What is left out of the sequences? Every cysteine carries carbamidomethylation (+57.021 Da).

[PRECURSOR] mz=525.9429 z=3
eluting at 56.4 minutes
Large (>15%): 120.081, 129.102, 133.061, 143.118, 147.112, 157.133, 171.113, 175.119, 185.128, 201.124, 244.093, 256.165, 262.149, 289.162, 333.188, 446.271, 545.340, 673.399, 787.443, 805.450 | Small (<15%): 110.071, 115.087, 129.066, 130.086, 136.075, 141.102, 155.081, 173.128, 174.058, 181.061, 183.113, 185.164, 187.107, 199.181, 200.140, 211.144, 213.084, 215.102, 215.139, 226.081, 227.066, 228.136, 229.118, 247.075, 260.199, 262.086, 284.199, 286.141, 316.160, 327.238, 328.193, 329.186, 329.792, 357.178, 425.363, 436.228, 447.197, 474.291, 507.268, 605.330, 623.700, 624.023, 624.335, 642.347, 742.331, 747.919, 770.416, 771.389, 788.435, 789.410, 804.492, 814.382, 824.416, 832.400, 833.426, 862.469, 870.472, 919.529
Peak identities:
AV-CO internal: 143.118
a2: 157.133
AV internal: 171.113
y1: 175.119
b2: 185.128
VD-CO internal: 187.107
QV-CO internal: 200.140
VD internal: 215.102
QV internal: 228.136
b3: 256.165
M[Oxidation]N internal: 262.086
y2: 262.149
VLA internal: 284.199
AVD internal: 286.141
y3-NH3: 316.160
y3: 333.188
AAVD internal: 357.178
y4: 446.271
y5: 545.340
b7-H2O: 624.335
b7: 642.347
y6: 673.399
y7-NH3: 770.416
y7: 787.443
Leading candidate: LAAVDATM[Oxidation]NQVLASR
Est. probability: 0.99
Elemental formula: C65H114N20O23S
Monoisotopic mass: 1574.8086 Da
Precursor error: -1.1 ppm
Share of listed intensity explained: 53%
Bonds covered: 10 of 14
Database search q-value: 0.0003
Protein: Protein disulfide-isomerase A6 (Pdia6, Q3TML0)
Location: 222-236

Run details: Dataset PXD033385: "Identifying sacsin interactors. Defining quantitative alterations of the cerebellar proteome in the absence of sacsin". Organisms in this study: Homo sapiens and Mus musculus. Sample conditions: strain: C57BL/6; material: cerebellum; genotype: wild type; extract: whole tissue lysate (8 M urea); method: Orbitrap Exploris 480. Peptides were generated by digestion with trypsin. Fragmentation | HCD.